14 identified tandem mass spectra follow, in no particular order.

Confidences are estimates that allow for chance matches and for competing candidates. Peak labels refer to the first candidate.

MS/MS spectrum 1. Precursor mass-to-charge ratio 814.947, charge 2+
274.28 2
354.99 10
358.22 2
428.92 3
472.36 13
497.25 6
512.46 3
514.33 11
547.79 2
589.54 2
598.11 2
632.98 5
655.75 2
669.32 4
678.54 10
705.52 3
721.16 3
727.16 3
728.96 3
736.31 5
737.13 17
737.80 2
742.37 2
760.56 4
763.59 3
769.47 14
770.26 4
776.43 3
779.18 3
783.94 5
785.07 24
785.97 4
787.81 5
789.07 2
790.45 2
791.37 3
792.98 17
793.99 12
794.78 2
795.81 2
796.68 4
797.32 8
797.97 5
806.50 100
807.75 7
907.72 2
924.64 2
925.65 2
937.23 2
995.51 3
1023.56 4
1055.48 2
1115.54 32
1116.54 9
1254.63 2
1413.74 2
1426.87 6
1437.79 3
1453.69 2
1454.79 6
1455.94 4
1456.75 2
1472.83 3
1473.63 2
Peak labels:
y2	274.28
y6	705.52
y10	1115.54
b1	358.22
b2	514.33
b6	924.64
b7	1023.56
b10^2+	678.54
b11	1454.79
y8-18^2+	472.36
y11-17	1254.63
b2-17	497.25
b11-17	1437.79
a11	1426.87
y10 M+1	1116.54
b11 M+1	1455.94
Sequences that fit:
1. [+229.1629]-QRPGQQVATC[+57.0215]VR (confidence 99%)
Chemical formula: C64[13C]4H118N23[15N]O20S
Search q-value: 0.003
From protein: Cold shock domain-containing protein E1 (CSDE1, O75534)
Protein positions: 497-508

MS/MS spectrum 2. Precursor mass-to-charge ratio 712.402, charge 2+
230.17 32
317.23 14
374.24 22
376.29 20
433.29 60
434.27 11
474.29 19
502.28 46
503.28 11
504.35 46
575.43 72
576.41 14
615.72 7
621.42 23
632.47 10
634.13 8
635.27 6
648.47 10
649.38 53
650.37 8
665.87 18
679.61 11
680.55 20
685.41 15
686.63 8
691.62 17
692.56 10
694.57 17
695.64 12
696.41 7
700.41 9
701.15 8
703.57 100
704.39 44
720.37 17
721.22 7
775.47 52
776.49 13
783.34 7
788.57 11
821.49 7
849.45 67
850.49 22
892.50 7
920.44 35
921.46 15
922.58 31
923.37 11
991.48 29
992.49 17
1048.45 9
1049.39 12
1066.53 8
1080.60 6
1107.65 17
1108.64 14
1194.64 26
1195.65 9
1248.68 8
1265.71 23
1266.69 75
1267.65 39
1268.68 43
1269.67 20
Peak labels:
y1	376.29
y2	433.29
y3	504.35
y4	575.43
y5	704.39
y6	775.47
y7	922.58
y9	1107.65
b1	317.23
b2	374.24
b3	502.28
b4	649.38
b5	720.37
b6	849.45
b7	920.44
b8	991.48
b9	1048.45
b4-17	632.47
a3	474.29
a4	621.42
a6	821.49
a7	892.50
parent-18^2+	703.57
y2 M+1	434.27
b3 M+1	503.28
y4 M+1	576.41
b4 M+1	650.37
b5 M+1	721.22
y6 M+1	776.49
b6 M+1	850.49
b7 M+1	921.46
b8 M+1	992.49
y9 M+1	1108.64
Sequences that fit:
1. [+229.1629]-SGQFAEAAGK[+229.1629] (confidence 99%)
Chemical formula: C57[13C]8H104N14[15N]2O19
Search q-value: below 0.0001
From protein: Sperm-associated antigen 1 (SPAG1, Q07617)
Protein positions: 458-467

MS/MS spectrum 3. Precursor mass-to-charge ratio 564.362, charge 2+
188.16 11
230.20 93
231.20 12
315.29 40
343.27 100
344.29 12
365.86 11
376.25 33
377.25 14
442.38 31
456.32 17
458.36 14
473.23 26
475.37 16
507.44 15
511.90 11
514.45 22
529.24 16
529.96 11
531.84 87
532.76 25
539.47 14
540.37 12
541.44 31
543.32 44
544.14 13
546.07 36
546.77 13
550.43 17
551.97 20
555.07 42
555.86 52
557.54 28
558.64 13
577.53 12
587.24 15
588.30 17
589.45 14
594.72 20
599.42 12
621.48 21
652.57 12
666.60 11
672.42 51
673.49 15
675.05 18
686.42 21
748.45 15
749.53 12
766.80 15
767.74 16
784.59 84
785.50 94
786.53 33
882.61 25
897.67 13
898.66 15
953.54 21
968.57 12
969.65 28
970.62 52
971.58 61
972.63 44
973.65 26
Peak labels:
y4	456.32
y5	587.24
y6	686.42
y7	785.50
b1	343.27
b2	442.38
b3	541.44
b4	672.42
b6	882.61
a1	315.29
parent-18^2+	555.07
b4 M+1	673.49
y7 M+1	786.53
Sequences that fit:
1. [+229.1629]-IVVMPIAR (confidence 98%)
Chemical formula: C49[13C]4H95N12[15N]O11S
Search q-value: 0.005
From protein: Histone deacetylase 7 (HDAC7, Q8WUI4)
Protein positions: 780-787

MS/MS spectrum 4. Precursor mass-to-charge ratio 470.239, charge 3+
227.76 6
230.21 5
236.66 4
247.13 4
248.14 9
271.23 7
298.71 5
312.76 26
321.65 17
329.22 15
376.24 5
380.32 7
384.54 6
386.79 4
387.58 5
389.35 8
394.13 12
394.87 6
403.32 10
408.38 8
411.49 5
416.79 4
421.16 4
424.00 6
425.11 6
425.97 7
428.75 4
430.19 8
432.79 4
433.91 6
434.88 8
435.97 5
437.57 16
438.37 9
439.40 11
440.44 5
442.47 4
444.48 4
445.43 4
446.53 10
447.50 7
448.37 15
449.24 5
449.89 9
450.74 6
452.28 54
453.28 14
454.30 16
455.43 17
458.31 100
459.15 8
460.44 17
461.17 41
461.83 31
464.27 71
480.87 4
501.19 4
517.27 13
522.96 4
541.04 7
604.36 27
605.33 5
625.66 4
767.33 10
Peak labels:
y3	329.22
y4	430.19
y5	517.27
y6	604.36
y7	767.33
y8^2+	434.88
b2	454.30
b4^2+	321.65
b5^2+	403.32
parent-18^3+	464.27
y6 M+1	605.33
Sequences that fit:
1. [+229.1629]-SHSTYSSTPGR (confidence 99%)
Chemical formula: C56[13C]4H94N17[15N]O21
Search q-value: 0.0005
From protein: Nucleosome-remodeling factor subunit BPTF (BPTF, Q12830)
Protein positions: 196-206

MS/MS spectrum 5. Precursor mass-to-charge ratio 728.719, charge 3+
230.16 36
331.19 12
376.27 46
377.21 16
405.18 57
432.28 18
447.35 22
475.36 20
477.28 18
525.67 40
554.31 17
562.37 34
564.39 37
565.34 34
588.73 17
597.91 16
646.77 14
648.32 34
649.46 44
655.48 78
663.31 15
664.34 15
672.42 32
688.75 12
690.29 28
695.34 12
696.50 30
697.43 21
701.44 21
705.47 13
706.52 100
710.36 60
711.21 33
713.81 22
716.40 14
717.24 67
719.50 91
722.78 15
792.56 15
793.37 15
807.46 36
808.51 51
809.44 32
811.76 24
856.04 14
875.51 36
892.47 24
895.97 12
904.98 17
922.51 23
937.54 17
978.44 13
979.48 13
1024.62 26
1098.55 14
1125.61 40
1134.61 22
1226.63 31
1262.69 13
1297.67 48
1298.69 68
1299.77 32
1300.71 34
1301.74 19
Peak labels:
y1	376.27
y2	475.36
y3	562.37
y4	690.29
y6	875.51
y9	1134.61
y10	1262.69
y11^2+	688.75
b4	672.42
b5^2+	405.18
b6	922.51
b8^2+	554.31
b9^2+	597.91
b10^2+	655.48
b13^2+	811.76
b15-18^2+	895.97
b10-17^2+ or b10-18^2+	646.77
b15^2+ or y15-18^2+	904.98
parent-18^3+	722.78
y1 M+1	377.21
Sequences that fit:
1. [+229.1629]-QEANHLQGSDGQQSVK[+229.1629] (confidence 99%)
Chemical formula: C85[13C]8H152N26[15N]2O32
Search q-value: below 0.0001
From protein: Zinc finger transcription factor Trps1 (TRPS1, Q9UHF7)
Protein positions: 646-661

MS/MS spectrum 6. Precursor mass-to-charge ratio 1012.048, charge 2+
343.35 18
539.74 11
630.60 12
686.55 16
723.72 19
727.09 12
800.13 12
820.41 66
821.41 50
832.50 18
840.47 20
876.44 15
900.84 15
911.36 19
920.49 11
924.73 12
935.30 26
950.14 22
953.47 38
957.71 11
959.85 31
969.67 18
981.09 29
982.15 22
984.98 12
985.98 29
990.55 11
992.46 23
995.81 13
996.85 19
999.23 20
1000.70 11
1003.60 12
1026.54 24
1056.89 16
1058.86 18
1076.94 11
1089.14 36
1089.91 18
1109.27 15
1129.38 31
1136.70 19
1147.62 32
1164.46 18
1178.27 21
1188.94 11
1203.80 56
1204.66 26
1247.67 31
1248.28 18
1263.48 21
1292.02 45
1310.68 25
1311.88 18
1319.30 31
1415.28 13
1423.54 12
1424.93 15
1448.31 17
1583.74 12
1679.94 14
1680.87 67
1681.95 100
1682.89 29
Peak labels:
y8	820.41
y11	1147.62
y12	1310.68
y14	1583.74
y15	1680.87
b1	343.35
b5	876.44
b8	1203.80
b8 M+1	1204.66
Sequences that fit:
1. [+229.1629]-LPC[+57.0215]IYLVDSGGAYLPR (confidence 90%)
Chemical formula: C90[13C]4H148N21[15N]O25S
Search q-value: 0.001
From protein: Methylcrotonoyl-CoA carboxylase beta chain, mitochondrial (MCCC2, Q9HCC0)
Protein positions: 165-180

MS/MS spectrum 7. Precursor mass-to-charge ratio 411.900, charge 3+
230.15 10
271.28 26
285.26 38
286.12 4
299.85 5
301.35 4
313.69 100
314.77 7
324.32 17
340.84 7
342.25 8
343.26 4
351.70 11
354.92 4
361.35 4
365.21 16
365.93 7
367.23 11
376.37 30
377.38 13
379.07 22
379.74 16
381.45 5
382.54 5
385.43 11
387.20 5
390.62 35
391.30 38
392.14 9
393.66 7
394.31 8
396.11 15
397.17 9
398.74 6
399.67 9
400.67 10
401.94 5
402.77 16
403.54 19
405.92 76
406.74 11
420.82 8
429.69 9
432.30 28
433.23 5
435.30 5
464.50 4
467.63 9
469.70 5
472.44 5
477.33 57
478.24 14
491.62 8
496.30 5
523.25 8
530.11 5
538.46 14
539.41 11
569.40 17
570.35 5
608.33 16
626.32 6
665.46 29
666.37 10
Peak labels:
y1	376.37
y2	477.33
y4	665.46
y5^2+	401.94
b1	301.35
b2	432.30
b3	569.40
b3^2+	285.26
b4	626.32
b4^2+	313.69
b6^2+	429.69
y3 or b4-18	608.33
parent-18^3+	405.92
b2 M+1	433.23
y2 M+1	478.24
b3 M+1	570.35
y4 M+1	666.37
Sequences that fit:
1. [+229.1629]-AMHGMTK[+229.1629] (confidence 99%)
Chemical formula: C47[13C]8H94N12[15N]2O13S2
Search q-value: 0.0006
From protein: Probable bifunctional dTTP/UTP pyrophosphatase/methyltransferase protein (ASMTL, O95671)
Protein positions: 431-437

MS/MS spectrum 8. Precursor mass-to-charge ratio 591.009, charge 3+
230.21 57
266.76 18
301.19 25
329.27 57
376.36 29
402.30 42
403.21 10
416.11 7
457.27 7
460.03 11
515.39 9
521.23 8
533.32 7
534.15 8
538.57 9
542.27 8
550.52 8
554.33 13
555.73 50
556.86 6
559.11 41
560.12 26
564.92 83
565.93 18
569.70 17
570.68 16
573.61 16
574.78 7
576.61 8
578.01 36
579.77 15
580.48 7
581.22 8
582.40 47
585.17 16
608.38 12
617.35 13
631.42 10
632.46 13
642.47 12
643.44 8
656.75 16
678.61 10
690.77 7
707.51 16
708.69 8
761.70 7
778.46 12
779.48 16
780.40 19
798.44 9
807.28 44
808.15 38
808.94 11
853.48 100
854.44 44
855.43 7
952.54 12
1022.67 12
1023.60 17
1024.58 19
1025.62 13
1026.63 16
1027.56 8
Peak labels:
y1	376.36
y2^2+	266.76
y6^2+	460.03
y10^2+	678.61
b2	416.11
b4	642.47
b6	853.48
y2-17	515.39
parent-18^3+	585.17
b6 M+1	854.44
Sequences that fit:
1. [+229.1629]-GELLPNPSSDRK[+229.1629] (confidence 90%)
Chemical formula: C71[13C]8H133N19[15N]2O24
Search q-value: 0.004
From protein: Protein TASOR 2 (TASOR2, Q5VWN6)
Protein positions: 593-604

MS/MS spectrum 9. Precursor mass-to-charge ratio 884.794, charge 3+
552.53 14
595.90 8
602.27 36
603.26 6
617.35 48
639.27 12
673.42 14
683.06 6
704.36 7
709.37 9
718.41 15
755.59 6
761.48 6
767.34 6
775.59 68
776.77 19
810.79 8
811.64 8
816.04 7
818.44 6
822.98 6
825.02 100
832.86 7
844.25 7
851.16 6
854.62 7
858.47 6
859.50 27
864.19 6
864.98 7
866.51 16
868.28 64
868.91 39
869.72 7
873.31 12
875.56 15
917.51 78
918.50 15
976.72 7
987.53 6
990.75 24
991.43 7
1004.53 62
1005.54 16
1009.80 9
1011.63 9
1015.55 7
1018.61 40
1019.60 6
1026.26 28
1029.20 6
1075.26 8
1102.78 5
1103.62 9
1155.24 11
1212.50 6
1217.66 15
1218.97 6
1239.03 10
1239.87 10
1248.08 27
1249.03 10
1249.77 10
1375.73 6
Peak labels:
y6	602.27
y7	673.42
y9	917.51
y10	1004.53
y12	1217.66
y14	1375.73
y18^2+	1018.61
y21^2+	1155.24
b4	617.35
b7^2+	595.90
b8^2+	639.27
b9^2+	683.06
b10^2+	718.41
b12^2+	825.02
b13^2+	868.28
b15^2+	990.75
b16^2+	1026.26
b21^2+	1239.87
y10-17	987.53
y18-18^2+	1009.80
b12-18^2+	816.04
b13-18^2+	859.50
y11^2+ or b6^2+	552.53
y16^2+ or b11^2+	775.59
y11 or b6	1103.62
y6 M+1	603.26
y9 M+1	918.50
y10 M+1	1005.54
Sequences that fit:
1. [+229.1629]-NTGDK[+229.1629]ESSSANVSPFAPGVSSR (confidence 99%)
Chemical formula: C106[13C]8H184N30[15N]2O40
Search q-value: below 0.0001
From protein: HEAT repeat-containing protein 5B (HEATR5B, Q9P2D3)
Protein positions: 1111-1132

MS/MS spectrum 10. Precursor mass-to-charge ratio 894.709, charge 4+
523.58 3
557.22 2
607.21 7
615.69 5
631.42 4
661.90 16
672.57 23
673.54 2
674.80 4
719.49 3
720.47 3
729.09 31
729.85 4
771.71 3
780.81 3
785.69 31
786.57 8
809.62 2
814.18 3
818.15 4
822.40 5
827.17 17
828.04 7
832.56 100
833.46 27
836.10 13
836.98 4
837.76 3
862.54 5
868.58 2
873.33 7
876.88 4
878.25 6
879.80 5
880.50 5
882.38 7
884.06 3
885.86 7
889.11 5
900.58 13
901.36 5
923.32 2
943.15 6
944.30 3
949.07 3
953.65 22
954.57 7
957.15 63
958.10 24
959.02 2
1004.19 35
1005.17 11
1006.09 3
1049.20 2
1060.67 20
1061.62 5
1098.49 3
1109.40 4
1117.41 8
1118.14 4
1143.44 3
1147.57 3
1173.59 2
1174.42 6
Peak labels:
y3	631.42
y9^2+	661.90
y12^2+	832.56
y14^2+	953.65
y15^2+	1004.19
y16^2+	1060.67
y17^2+	1117.41
b10^2+	672.57
b11^2+	729.09
b12^2+	785.69
b13^2+	836.10
b14^2+	900.58
b15^2+	957.15
b13-18^2+	827.17
Sequences that fit:
1. [+229.1629]-EQSLHYGSVLLITELPEDGC[+57.0215]TEEDVRK[+229.1629] (confidence 90%)
Chemical formula: C149[13C]8H253N37[15N]2O53S
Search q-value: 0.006
From protein: Zinc finger protein 638 (ZNF638, Q14966)
Protein positions: 669-695

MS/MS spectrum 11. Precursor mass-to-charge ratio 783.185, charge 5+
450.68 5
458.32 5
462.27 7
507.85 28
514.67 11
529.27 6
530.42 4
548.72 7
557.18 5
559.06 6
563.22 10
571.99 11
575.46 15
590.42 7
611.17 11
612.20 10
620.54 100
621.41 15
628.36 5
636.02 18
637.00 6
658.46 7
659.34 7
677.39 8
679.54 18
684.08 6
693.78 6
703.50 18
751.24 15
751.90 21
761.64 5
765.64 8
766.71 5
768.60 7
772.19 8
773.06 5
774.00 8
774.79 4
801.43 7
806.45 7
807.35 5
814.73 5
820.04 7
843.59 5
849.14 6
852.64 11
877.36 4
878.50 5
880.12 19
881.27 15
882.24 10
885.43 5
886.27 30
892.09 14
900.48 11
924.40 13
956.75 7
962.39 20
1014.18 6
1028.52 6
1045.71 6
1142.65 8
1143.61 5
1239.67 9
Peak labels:
y4	462.27
y5	590.42
y6	677.39
y7	806.45
y8	877.36
y10	1045.71
y12	1239.67
y12^2+	620.54
y22^3+	852.64
y24^3+	924.40
y25^3+	962.39
b2	458.32
b3	529.27
b4	658.46
b6	900.48
b9^2+	636.02
b10^2+	679.54
y6-18	659.34
y11^2+ or b8^2+	571.99
y11 or b8	1142.65
Sequences that fit:
1. [+229.1629]-EVAENQQNQSSDPEEEK[+229.1629]GSQPPPAAESQSSLR (confidence 99%)
Chemical formula: C155[13C]8H261N45[15N]2O64
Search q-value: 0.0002
From protein: Band 4.1-like protein 2 (EPB41L2, O43491)
Protein positions: 29-60

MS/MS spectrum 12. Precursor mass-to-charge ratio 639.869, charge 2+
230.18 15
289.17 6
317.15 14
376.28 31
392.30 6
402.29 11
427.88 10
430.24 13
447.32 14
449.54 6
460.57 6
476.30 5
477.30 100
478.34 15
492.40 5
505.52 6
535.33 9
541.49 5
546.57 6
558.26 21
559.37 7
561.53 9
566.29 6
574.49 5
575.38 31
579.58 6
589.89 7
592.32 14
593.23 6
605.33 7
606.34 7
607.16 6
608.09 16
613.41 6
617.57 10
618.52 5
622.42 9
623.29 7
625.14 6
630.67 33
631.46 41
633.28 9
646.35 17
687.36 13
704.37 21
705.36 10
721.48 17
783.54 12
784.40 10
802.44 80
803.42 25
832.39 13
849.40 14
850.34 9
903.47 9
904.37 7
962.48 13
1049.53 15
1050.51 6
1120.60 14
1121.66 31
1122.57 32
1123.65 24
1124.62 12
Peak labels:
y1	376.28
y2	477.30
y3	592.32
y4	721.48
y5	849.40
y6	962.48
b1	317.15
b2	430.24
b3	558.26
b4	687.36
b5	802.44
b6	903.47
y4-17	704.37
y5-17	832.39
a1	289.17
a2	402.29
parent-18^2+	630.67
y2 M+1	478.34
b3 M+1	559.37
y3 M+1	593.23
y4-17 M+1	705.36
b5 M+1	803.42
y5 M+1	850.34
Sequences that fit:
1. [+229.1629]-SIQEDTK[+229.1629] (confidence 99%)
Chemical formula: C49[13C]8H97N11[15N]2O19
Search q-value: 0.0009
From protein: EH domain-binding protein 1 (EHBP1, Q8NDI1)
Protein positions: 1035-1041

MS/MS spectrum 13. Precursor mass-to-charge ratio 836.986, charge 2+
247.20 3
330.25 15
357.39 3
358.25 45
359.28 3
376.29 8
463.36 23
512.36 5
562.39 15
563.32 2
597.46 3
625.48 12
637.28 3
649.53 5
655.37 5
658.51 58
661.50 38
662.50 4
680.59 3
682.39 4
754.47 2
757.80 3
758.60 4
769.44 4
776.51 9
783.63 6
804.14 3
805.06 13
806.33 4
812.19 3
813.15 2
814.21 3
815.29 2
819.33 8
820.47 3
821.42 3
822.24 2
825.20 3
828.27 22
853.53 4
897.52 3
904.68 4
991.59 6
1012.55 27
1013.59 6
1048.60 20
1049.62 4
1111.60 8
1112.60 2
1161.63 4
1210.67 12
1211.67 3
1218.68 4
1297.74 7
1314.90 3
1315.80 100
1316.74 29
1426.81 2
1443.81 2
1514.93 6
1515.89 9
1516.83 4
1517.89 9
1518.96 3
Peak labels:
y1	376.29
y2	463.36
y3	562.39
y4	661.50
y5	776.51
y6	904.68
y7	991.59
y8	1048.60
y9	1161.63
y10	1218.68
y11	1315.80
y11^2+	658.51
b1	358.25
b3	512.36
b4	625.48
b5	682.39
b6	769.44
b7	897.52
b8	1012.55
b9	1111.60
b10	1210.67
a1	330.25
a4	597.46
parent-18^2+	828.27
y3 M+1	563.32
y4 M+1	662.50
b8 M+1	1013.59
y8 M+1	1049.62
b9 M+1	1112.60
b10 M+1	1211.67
y11 M+1	1316.74
Sequences that fit:
1. [+229.1629]-QPGLGSQDVVSK[+229.1629] (confidence 99%)
Chemical formula: C67[13C]8H127N17[15N]2O23
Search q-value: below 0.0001
From protein: Myosin light chain kinase, smooth muscle (MYLK, Q15746)
Protein positions: 386-397

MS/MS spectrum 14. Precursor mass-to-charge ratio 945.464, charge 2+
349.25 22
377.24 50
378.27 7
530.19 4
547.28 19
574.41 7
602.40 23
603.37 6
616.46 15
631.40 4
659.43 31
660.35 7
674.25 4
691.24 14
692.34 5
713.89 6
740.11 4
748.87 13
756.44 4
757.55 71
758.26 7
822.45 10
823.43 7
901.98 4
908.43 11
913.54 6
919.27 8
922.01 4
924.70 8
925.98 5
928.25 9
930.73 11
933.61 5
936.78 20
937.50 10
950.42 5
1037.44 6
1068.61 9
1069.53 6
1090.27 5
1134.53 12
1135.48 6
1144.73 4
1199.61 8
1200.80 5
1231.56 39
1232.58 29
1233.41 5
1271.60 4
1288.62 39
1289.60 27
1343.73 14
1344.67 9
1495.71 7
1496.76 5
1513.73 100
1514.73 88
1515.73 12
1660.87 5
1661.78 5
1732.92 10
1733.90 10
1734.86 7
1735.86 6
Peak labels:
y5	547.28
y7	691.24
y8	822.45
y9	950.42
y10	1037.44
y11	1134.53
y12	1231.56
y12^2+	616.46
y13	1288.62
y15	1513.73
y15^2+	757.55
b1	377.24
b3	602.40
b4	659.43
b5	756.44
b8	1068.61
b9	1199.61
b11	1343.73
y5-17	530.19
y7-17	674.25
y13-17	1271.60
y15-18	1495.71
a1	349.25
a3	574.41
a4	631.40
parent-18^2+	936.78
b1 M+1	378.27
b3 M+1	603.37
b4 M+1	660.35
y7 M+1	692.34
b8 M+1	1069.53
y11 M+1	1135.48
b9 M+1	1200.80
y12 M+1	1232.58
y13 M+1	1289.60
b11 M+1	1344.67
y15 M+1	1514.73
Sequences that fit:
1. [+229.1629]-FPQGPPSQMGSPMGSR (confidence 99%)
Chemical formula: C78[13C]4H129N22[15N]O24S2
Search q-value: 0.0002
From protein: Paraspeckle component 1 (PSPC1, Q8WXF1)
Protein positions: 467-482

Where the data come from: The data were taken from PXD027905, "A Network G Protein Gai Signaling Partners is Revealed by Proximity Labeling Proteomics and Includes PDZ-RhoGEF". Biological source: Homo sapiens. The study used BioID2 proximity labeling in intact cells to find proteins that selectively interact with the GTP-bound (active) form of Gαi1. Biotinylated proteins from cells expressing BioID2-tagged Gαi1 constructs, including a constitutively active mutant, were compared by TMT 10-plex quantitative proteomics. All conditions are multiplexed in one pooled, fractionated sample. The sample was digested using trypsin. Data were collected with CID fragmentation on Orbitrap Fusion. Fragment masses are of low resolution, good to about 0.5 m/z.